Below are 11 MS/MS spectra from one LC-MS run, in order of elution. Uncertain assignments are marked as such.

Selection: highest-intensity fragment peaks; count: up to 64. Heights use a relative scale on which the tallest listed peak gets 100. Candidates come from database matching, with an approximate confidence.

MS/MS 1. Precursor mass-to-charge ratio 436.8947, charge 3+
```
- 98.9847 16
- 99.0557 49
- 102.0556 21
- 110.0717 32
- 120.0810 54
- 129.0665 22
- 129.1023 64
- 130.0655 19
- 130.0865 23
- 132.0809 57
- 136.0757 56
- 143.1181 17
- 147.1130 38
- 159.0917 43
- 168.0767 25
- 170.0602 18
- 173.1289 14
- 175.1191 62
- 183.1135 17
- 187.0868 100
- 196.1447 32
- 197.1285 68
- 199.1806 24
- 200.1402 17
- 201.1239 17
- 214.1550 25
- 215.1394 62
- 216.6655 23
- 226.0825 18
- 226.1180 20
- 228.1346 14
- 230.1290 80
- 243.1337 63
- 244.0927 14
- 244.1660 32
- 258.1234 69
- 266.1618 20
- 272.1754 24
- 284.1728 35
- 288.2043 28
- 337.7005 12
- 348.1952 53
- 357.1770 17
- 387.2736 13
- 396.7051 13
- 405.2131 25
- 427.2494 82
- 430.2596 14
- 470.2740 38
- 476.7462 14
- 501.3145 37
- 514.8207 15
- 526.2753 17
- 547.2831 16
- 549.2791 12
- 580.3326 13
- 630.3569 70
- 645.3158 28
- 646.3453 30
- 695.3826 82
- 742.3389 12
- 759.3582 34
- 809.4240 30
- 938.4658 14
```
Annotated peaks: {"y1": 147.1130, "y2": 284.1728, "y4": 470.2740, "y6": 695.3826, "y6²⁺": 348.1952, "y7": 809.4240, "y7²⁺": 405.2131, "y8": 938.4658, "y9²⁺": 526.2753, "b2": 258.1234, "y1-H2O": 129.1023, "y1-NH3": 130.0865, "y2-H2O": 266.1618, "y7-NH3²⁺": 396.7051, "a2": 230.1290, "int(LEN)": 357.1770, "int(PQSVH)": 549.2791, "Imm-E": 102.0556, "Imm-H": 110.0717, "Imm-W": 159.0917}
Putative IDs: {"AWLENPQSVHK": 0.99}
Modifications: none
Residues whose order the peaks leave open: A1-W2, P6-Q7, S8-V9

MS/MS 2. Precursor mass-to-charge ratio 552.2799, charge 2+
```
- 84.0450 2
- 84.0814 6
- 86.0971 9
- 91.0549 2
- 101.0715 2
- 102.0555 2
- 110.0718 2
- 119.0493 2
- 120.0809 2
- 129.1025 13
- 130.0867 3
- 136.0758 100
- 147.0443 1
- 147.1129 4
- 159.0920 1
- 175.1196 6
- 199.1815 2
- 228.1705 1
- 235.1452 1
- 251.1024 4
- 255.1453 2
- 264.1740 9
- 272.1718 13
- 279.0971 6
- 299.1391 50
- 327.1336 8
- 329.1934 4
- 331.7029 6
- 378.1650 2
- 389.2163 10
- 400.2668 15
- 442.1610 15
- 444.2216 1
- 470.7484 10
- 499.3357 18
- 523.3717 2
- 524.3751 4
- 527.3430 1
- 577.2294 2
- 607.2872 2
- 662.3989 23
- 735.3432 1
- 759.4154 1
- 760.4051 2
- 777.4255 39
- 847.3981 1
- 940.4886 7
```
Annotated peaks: {"y1": 175.1196, "y2": 272.1718, "y3": 400.2668, "y4": 499.3357, "y5": 662.3989, "y5²⁺": 331.7029, "y6": 777.4255, "y6²⁺": 389.2163, "y7": 940.4886, "y7²⁺": 470.7484, "b2": 327.1336, "b3": 442.1610, "y2-NH3": 255.1453, "y6-H2O": 759.4154, "y6-NH3": 760.4051, "a2": 299.1391, "int(VK)": 228.1705, "int(YD-CO)": 251.1024, "int(YD)": 279.0971, "int(DYV)": 378.1650, "Imm-K-NH3": 84.0814, "Imm-Y": 136.0758}
Putative IDs: {"YYDYVKPR": 0.99}
Modifications: none
Residues whose order the peaks leave open: none

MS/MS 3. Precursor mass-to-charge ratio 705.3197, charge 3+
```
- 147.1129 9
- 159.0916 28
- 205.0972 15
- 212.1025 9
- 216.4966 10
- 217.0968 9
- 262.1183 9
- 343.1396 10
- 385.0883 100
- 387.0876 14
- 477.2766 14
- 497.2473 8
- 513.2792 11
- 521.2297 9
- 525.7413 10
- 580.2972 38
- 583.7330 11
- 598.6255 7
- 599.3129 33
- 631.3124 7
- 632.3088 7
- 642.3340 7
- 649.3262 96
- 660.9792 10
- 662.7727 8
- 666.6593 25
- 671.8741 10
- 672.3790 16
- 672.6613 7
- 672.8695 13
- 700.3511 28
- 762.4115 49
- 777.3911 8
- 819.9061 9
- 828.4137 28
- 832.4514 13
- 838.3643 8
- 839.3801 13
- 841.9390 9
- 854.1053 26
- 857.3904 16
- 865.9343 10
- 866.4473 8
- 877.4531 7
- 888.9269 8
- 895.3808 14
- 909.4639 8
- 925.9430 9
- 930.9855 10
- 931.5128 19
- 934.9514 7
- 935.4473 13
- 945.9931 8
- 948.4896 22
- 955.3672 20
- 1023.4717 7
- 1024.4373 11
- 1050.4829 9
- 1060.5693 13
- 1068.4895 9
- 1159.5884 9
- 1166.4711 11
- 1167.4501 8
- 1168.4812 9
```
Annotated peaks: {"y1": 147.1129, "y4": 477.2766, "y6": 649.3262, "y7": 762.4115, "y8": 948.4896, "y10": 1159.5884, "y10²⁺": 580.2972, "y14²⁺": 828.4137, "b2": 205.0972, "b8": 955.3672, "b10": 1166.4711, "b10²⁺": 583.7330, "y6-H2O": 631.3124, "y14-NH3²⁺": 819.9061, "y17-H3PO4²⁺": 934.9514, "b8-H3PO4": 857.3904, "b10-H3PO4": 1068.4895, "prec-H3PO4³⁺": 672.6613, "int(PN)": 212.1025, "int(PQRD)": 497.2473, "Imm-W": 159.0916, "y17-H3PO4²⁺+i": 935.4473}
Putative IDs: {"FGSS[+79.9663]PQRDPNWIGDRSSK": 0.80, "FGS[+79.9663]SPQRDPNWIGDRSSK": 0.15}
The peaks do not settle the modification site.

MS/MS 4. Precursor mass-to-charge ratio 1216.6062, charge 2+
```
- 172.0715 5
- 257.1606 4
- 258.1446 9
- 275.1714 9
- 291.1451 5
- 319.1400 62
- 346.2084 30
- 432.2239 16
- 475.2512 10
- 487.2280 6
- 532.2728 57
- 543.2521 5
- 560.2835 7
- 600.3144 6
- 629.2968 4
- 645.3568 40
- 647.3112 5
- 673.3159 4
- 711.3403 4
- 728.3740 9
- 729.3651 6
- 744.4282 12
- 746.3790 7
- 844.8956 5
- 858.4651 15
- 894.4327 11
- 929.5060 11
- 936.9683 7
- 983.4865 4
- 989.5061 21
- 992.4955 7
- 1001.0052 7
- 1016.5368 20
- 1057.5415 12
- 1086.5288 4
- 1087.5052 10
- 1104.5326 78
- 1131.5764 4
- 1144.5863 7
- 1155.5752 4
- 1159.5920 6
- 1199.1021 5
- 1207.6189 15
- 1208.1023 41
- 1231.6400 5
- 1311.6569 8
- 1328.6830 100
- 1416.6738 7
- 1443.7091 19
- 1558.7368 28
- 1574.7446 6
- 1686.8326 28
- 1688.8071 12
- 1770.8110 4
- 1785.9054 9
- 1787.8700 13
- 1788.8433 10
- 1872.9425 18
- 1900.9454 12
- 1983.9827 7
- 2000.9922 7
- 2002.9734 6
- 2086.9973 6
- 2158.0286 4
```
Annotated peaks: {"y2": 275.1714, "y3": 346.2084, "y4": 475.2512, "y5": 532.2728, "y6": 645.3568, "y7": 744.4282, "y8": 858.4651, "y9": 929.5060, "y10": 1016.5368, "y11": 1144.5863, "y12": 1231.6400, "y13": 1328.6830, "y14": 1443.7091, "y15": 1558.7368, "y16": 1686.8326, "y17": 1785.9054, "y18": 1872.9425, "y18²⁺": 936.9683, "y19": 2000.9922, "y19²⁺": 1001.0052, "y20²⁺": 1057.5415, "y22²⁺": 1159.5920, "b2": 172.0715, "b3": 319.1400, "b4": 432.2239, "b5": 560.2835, "b6": 647.3112, "b7": 746.3790, "b9": 989.5061, "b10": 1104.5326, "b13": 1416.6738, "b15": 1574.7446, "b16²⁺": 844.8956, "b17": 1787.8700, "b17²⁺": 894.4327, "b18": 1900.9454, "b20": 2086.9973, "b21": 2158.0286, "y2-H2O": 257.1606, "y2-NH3": 258.1446, "y13-NH3": 1311.6569, "b5-NH3": 543.2521, "b7-H2O": 728.3740, "b10-H2O": 1086.5288, "b10-NH3": 1087.5052, "a3": 291.1451, "prec-NH3²⁺": 1208.1023}
Putative IDs: {"NGFIQSVKDDPSQSANVLGEAQK": 0.75}

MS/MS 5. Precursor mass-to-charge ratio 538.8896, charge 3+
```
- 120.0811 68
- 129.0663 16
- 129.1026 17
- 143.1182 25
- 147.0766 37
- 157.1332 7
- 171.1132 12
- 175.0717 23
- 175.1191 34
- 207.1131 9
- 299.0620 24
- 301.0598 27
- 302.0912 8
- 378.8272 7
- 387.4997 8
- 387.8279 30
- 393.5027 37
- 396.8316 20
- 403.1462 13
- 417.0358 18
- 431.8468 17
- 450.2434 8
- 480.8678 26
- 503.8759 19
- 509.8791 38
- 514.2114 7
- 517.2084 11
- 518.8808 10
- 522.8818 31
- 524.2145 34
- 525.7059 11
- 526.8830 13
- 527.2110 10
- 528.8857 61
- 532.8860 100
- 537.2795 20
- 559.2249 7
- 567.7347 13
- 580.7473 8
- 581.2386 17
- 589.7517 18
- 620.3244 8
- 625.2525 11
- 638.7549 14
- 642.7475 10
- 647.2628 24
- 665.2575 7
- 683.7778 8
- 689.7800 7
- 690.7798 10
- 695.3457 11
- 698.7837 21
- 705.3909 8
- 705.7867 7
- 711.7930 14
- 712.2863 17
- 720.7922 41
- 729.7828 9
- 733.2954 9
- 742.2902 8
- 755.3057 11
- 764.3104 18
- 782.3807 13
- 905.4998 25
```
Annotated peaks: {"y1": 175.1191, "y3": 450.2434, "y4": 537.2795, "y6": 695.3457, "y7": 782.3807, "y11²⁺": 647.2628, "y11³⁺": 431.8468, "y12²⁺": 720.7922, "y12³⁺": 480.8678, "y13²⁺": 764.3104, "y13³⁺": 509.8791, "b2": 175.0717, "y5-H2O": 620.3244, "y11-NH3²⁺": 638.7549, "y12-H2O²⁺": 711.7930, "y12-NH3²⁺": 712.2863, "y13-H2O²⁺": 755.3057, "a2": 147.0766, "prec-H2O³⁺": 532.8860, "Imm-F": 120.0811}
Putative IDs: {"SSFDQMVSGTSFQR plus a calcium ion in place of two protons (+37.947 Da), site not determined": 0.90}

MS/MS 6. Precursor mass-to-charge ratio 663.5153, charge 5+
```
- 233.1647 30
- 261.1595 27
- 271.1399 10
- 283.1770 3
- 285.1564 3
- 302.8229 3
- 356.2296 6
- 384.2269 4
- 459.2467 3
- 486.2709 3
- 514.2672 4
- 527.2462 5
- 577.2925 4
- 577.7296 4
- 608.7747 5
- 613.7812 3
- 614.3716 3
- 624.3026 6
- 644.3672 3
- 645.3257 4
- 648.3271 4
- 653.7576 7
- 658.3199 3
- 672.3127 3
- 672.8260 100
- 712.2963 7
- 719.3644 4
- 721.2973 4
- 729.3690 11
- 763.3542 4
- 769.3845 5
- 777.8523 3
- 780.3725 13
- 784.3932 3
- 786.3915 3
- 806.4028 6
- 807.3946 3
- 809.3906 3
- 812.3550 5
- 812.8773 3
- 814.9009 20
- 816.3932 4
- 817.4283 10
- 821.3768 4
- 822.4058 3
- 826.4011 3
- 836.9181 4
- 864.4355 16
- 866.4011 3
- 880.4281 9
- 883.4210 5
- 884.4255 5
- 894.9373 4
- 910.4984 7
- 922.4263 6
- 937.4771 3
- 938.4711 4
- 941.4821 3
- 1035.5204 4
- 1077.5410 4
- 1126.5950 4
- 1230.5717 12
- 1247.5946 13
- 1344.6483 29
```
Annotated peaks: {"y3": 459.2467, "y4": 645.3257, "y9": 1230.5717, "y13²⁺": 780.3725, "y14²⁺": 836.9181, "y15²⁺": 880.4281, "b10²⁺": 577.7296, "b13²⁺": 721.2973, "b14²⁺": 777.8523, "b15²⁺": 821.3768, "b13-H3PO4²⁺": 672.3127, "b13-H2O²⁺": 712.2963, "b15-H2O²⁺": 812.3550}
Putative IDs: {"RQSSRAS[+79.9663]DADSTVLSIGGSKPEDMLWFHR": 0.30, "RQSS[+79.9663]RASDADSTVLSIGGSKPEDMLWFHR": 0.25, "RQS[+79.9663]SRASDADSTVLSIGGSKPEDMLWFHR": 0.25}
The peaks do not settle the modification site.

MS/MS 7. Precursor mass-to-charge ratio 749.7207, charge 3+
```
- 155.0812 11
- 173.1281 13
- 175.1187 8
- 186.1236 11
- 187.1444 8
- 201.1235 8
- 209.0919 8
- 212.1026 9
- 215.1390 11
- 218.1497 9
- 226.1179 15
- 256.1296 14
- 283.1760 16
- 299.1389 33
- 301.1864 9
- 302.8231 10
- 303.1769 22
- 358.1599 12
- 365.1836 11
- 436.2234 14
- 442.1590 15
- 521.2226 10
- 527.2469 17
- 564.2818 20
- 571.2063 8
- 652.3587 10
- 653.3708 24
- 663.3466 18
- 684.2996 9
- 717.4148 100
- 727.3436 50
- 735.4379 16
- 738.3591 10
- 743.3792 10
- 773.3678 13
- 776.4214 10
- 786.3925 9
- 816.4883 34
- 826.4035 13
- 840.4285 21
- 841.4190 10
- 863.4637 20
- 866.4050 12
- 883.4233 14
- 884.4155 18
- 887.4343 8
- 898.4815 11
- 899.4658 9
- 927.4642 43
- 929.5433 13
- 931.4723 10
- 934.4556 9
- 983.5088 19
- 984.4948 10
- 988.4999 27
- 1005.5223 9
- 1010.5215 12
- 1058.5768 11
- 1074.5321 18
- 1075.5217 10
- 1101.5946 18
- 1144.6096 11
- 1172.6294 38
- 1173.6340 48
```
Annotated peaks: {"y2": 218.1497, "y3": 365.1836, "y4": 436.2234, "y5": 564.2818, "y6": 727.3436, "y7": 840.4285, "y8": 927.4642, "y9": 1074.5321, "b9": 931.4723, "b10": 988.4999, "b11": 1101.5946, "b12": 1172.6294, "y2-NH3": 201.1235, "y3-CH4SO": 301.1864, "y6-CH4SO": 663.3466, "y8-CH4SO": 863.4637, "b2-H2O": 155.0812, "b3-H2O": 256.1296, "prec-H2O³⁺": 743.3792, "b12+i": 1173.6340}
Putative IDs: {"ATTLAERSTGLAFSLYQAM[+15.9949]AK isolated at M+1": 0.99}
Modifications: oxidation on M19
Residues whose order the peaks leave open: A1-T9, A20-K21

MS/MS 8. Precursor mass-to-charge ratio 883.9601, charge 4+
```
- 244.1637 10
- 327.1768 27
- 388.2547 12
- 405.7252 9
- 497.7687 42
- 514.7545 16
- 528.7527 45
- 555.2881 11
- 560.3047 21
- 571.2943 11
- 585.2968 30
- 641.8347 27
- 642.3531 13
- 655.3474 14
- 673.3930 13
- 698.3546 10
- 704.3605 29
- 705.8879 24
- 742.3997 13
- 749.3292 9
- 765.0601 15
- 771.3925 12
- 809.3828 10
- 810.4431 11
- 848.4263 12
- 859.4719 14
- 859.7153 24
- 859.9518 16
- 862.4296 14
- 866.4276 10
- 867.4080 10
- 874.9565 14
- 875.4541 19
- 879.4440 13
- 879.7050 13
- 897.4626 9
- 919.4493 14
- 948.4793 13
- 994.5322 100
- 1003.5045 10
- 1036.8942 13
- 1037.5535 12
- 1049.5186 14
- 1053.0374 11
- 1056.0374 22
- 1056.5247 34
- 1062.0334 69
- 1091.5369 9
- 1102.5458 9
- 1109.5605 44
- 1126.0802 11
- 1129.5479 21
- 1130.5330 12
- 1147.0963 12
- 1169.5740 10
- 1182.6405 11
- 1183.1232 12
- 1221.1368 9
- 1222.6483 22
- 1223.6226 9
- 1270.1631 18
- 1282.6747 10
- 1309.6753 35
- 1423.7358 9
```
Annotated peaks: {"y3": 388.2547, "y5": 560.3047, "y6": 673.3930, "y7": 810.4431, "y7²⁺": 405.7252, "y8": 897.4626, "y9": 994.5322, "y9²⁺": 497.7687, "y10": 1109.5605, "y10²⁺": 555.2881, "y11": 1222.6483, "y12": 1309.6753, "y12²⁺": 655.3474, "y21²⁺": 1062.0334, "y22²⁺": 1126.0802, "y23²⁺": 1182.6405, "y30³⁺": 1036.8942, "b6": 749.3292, "b7": 862.4296, "b8": 919.4493, "b9²⁺": 528.7527, "b10": 1169.5740, "b10²⁺": 585.2968, "b11": 1282.6747, "b11²⁺": 641.8347, "b12²⁺": 705.8879, "b17²⁺": 948.4793, "b20²⁺": 1056.0374, "b20³⁺": 704.3605, "b24²⁺": 1270.1631, "b25³⁺": 879.4440, "y10-H2O": 1091.5369, "y21-H2O²⁺": 1053.0374, "b3-H3PO4": 327.1768, "b16-H2O²⁺": 874.9565, "b16-NH3²⁺": 875.4541, "b22-H2O²⁺": 1147.0963, "b24-H3PO4²⁺": 1221.1368, "prec-H3PO4⁴⁺": 859.4719, "prec-NH3⁴⁺": 879.7050, "prec-H3PO4⁴⁺+i": 859.7153}
Putative IDs: {"RTS[+79.9663]PQVLGHILKPGTTESGALSLDPSHIGDLQK": 0.90, "RT[+79.9663]SPQVLGHILKPGTTESGALSLDPSHIGDLQK": 0.10}
The peaks do not settle the modification site.
Modifications: phosphorylation on S3
Residues whose order the peaks leave open: R1-S3, P4-V6, P13-E17, S18-A20, G29-D30, L31-K33

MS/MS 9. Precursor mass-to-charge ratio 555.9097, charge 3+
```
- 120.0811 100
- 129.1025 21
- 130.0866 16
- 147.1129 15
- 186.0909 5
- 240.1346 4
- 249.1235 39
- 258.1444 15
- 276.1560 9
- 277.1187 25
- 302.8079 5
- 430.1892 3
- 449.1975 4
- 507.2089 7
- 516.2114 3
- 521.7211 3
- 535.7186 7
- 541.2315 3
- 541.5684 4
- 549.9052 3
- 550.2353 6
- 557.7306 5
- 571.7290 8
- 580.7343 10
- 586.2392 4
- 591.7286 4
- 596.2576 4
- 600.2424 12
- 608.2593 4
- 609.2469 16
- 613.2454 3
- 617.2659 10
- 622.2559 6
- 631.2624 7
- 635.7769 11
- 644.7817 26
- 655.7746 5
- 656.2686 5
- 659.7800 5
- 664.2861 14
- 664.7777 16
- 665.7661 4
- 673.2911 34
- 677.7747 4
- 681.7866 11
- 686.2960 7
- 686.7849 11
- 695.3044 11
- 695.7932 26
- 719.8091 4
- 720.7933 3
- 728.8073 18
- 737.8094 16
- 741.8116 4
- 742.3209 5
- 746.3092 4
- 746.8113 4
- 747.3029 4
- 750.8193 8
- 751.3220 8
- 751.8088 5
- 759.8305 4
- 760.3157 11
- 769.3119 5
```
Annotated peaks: {"y1": 147.1129, "y2": 276.1560, "y10²⁺": 596.2576, "y11²⁺": 644.7817, "y11³⁺": 430.1892, "y12²⁺": 695.3044, "y13²⁺": 759.8305, "b2": 277.1187, "y1-H2O": 129.1025, "y1-NH3": 130.0866, "y2-H2O": 258.1444, "y11-H2O²⁺": 635.7769, "y12-H2O²⁺": 686.2960, "y13-H2O²⁺": 750.8193, "a2": 249.1235, "prec-H2O³⁺": 549.9052, "prec-NH3³⁺": 550.2353, "Imm-F": 120.0811, "y13-H2O²⁺+i": 751.3220}
Putative IDs: {"FETPGVMQFSVEEK with a calcium ion in place of two protons (+37.947 Da); the site is not settled": 0.40}

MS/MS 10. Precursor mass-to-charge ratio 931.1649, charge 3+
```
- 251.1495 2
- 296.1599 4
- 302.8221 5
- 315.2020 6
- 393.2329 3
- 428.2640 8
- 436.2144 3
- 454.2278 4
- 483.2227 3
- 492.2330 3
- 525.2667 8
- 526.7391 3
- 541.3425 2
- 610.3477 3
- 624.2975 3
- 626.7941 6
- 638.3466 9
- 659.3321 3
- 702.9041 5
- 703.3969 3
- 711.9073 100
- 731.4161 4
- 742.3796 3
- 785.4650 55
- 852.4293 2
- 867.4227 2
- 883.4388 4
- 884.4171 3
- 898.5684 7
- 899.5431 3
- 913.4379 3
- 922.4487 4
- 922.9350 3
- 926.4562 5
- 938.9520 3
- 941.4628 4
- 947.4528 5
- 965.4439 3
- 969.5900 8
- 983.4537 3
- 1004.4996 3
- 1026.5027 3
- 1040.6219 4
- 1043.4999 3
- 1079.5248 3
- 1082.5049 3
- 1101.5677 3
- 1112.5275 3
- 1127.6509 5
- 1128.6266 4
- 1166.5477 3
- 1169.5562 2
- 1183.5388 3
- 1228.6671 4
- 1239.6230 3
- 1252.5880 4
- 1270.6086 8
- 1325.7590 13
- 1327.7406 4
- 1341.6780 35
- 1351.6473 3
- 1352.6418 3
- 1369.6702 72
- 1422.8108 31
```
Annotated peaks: {"y4": 428.2640, "y5": 541.3425, "y7": 785.4650, "y7²⁺": 393.2329, "y8": 898.5684, "y9": 969.5900, "y10": 1040.6219, "y11": 1127.6509, "y13": 1325.7590, "y14": 1422.8108, "y14²⁺": 711.9073, "b7": 742.3796, "b9": 926.4562, "b11": 1112.5275, "b13": 1270.6086, "b14": 1369.6702, "b20²⁺": 947.4528, "y14-H2O²⁺": 702.9041, "y14-NH3²⁺": 703.3969, "b5-H2O": 454.2278, "b12-NH3": 1166.5477, "b13-H2O": 1252.5880, "b13-H2O²⁺": 626.7941, "b14-H2O": 1351.6473, "b14-NH3": 1352.6418, "b18-H2O²⁺": 867.4227, "b20-NH3²⁺": 938.9520, "a14": 1341.6780, "int(PPT)": 296.1599, "int(PPTSAA)": 525.2667}
Putative IDs: {"LSSPSNRPSGEASVPPTSAALPFLPVGR": 0.90}
Modifications: none
Residues whose order the peaks leave open: L1-R7, P8-S9, G10-E11, A12-S13, P16-T17, P22-F23, P25-R28

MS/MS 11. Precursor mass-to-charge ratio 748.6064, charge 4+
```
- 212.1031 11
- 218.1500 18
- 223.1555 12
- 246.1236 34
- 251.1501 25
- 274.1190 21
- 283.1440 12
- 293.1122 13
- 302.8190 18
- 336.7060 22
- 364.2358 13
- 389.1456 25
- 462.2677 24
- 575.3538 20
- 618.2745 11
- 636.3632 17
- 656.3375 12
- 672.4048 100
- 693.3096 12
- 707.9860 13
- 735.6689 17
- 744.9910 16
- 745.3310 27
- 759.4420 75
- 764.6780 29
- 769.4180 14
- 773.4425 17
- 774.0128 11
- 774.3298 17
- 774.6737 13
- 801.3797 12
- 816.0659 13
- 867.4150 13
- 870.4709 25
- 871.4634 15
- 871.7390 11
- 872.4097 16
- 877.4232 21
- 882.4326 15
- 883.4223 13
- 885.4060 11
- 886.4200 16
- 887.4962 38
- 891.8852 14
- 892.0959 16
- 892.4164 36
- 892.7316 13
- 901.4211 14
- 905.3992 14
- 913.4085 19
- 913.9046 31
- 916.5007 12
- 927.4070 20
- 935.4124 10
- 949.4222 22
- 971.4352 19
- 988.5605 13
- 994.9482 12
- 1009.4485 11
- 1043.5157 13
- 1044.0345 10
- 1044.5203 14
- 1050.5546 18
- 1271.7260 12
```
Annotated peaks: {"y4": 462.2677, "y5": 575.3538, "y6": 672.4048, "y6²⁺": 336.7060, "y7": 759.4420, "y8": 887.4962, "y9": 1050.5546, "b2": 274.1190, "b18²⁺": 971.4352, "y8-NH3": 870.4709, "b17-NH3²⁺": 927.4070, "a2": 246.1236}
Putative IDs: {"SWDIFFRNTNAGAPPGTAYQSPLSLSR with a calcium ion in place of two protons (+37.947 Da) (unlocalised)": 0.40}

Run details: Origin (species): Mus musculus. Recorded for this sample: strain: NRAS-mutated mouse melanoma cells; material: cultured melanoma cells; medium: HAM F-12 with 10% fetal bovine serum; extract: anti-ARAF immunoprecipitation, on-bead tryptic digest. Cleaved with trypsin. Spectra were recorded on Q Exactive HF-X using HCD fragmentation.